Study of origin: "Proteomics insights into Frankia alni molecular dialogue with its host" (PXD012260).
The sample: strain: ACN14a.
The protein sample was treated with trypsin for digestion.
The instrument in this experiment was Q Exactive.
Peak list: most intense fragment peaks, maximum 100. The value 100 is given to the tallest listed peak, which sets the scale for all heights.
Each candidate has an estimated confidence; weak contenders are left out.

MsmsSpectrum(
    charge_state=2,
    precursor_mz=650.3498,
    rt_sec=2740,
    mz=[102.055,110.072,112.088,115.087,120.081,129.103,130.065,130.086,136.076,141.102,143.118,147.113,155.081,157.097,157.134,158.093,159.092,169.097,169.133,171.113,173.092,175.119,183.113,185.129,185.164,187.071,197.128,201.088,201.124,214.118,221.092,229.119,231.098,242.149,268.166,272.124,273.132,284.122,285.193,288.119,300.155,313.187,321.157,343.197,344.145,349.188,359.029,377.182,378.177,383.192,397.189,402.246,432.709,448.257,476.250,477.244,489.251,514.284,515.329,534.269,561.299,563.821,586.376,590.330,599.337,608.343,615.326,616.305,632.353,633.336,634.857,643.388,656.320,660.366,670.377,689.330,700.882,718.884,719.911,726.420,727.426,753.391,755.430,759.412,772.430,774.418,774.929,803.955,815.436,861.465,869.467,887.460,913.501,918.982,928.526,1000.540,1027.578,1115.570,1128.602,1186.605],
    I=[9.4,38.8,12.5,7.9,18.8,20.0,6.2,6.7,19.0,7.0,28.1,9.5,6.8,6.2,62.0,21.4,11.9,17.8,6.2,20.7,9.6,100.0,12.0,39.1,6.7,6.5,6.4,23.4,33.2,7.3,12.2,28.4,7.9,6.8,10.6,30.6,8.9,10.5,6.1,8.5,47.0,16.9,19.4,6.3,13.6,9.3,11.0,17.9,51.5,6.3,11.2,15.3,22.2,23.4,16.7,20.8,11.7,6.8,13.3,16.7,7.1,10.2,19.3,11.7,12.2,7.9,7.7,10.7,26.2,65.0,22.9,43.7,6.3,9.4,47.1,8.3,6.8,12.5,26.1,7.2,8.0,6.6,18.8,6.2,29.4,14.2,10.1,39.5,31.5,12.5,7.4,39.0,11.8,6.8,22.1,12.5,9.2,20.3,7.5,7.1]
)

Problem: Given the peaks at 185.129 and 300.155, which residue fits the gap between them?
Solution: For a gap of 115.026, the match is aspartate (D), with residue mass 115.027.

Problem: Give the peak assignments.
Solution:
- 175.119: y1 +R
- 402.246: y4 +GAV
- 515.329: y5 +L
- 643.388: y7 +GA
- 772.430: y8 +E
- 887.460: y9 +D
- 1000.540: y10 +L
- 1115.570: y11 +D
- 1186.605: y12 +A
- 185.129: b2 +LA
- 300.155: b3 +D
- 158.093: y1-NH3
- 157.134: a2
- 242.149: int. GAL
- 313.187: int. ALGA
- 344.145: int. DLD
- 102.055: imm E
- 112.088: imm R-NH3

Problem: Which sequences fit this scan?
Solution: {"LADLDEGALGAVR": "confident, 99%"}
Probably mixed in: AEAVLGDALQGVR, charge 2, m/z 649.86; its peaks: b2 201.088, b3 272.124, b7 656.320, y8 815.436, y9 928.526